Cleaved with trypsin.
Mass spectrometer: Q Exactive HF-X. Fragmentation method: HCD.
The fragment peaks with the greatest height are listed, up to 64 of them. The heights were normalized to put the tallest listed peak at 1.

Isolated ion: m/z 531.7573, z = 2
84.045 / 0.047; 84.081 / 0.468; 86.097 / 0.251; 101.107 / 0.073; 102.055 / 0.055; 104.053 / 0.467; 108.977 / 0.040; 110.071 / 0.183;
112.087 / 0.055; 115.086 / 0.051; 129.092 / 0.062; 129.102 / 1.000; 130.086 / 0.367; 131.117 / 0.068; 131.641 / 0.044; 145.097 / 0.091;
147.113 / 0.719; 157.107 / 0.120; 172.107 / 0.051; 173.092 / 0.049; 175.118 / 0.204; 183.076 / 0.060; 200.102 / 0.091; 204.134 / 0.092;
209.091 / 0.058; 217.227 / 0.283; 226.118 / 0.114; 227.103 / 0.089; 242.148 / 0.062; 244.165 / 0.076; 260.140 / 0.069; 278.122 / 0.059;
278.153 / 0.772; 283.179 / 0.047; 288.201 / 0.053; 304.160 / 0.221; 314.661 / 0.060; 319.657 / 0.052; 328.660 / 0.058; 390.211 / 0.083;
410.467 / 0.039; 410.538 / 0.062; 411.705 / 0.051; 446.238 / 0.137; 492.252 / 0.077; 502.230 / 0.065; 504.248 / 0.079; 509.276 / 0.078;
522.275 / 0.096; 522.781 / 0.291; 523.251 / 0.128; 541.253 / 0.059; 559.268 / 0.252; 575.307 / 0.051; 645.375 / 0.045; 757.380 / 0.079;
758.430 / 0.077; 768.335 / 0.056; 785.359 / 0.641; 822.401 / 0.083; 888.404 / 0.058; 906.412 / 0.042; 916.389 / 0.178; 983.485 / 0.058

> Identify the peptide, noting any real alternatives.
* RPMSSPEMK, probability 0.99

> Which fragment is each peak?
m/z 84.045: immonium E-18
m/z 84.081: immonium K-17
m/z 101.107: immonium K
m/z 102.055: immonium E
m/z 104.053: immonium M
m/z 112.087: immonium R-17
m/z 129.102: y1-18
m/z 130.086: y1-17
m/z 147.113: y1
m/z 209.091: int(PE-18)
m/z 227.103: int(PE)
m/z 260.140: y2-18
m/z 278.153: y2
m/z 319.657: b6-18(2+)
m/z 328.660: b6(2+)
m/z 504.248: y4
m/z 523.251: precursor-17(2+)
m/z 541.253: b5-18
m/z 559.268: b5
m/z 768.335: b7-17
m/z 785.359: b7
m/z 888.404: y8-18
m/z 906.412: y8
m/z 916.389: b8

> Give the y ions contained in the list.
y1, y2, y4 and y8.

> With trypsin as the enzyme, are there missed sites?
Zero missed sites.

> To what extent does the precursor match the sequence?
We calculate m/z 531.7572, so the error is +0.2 ppm.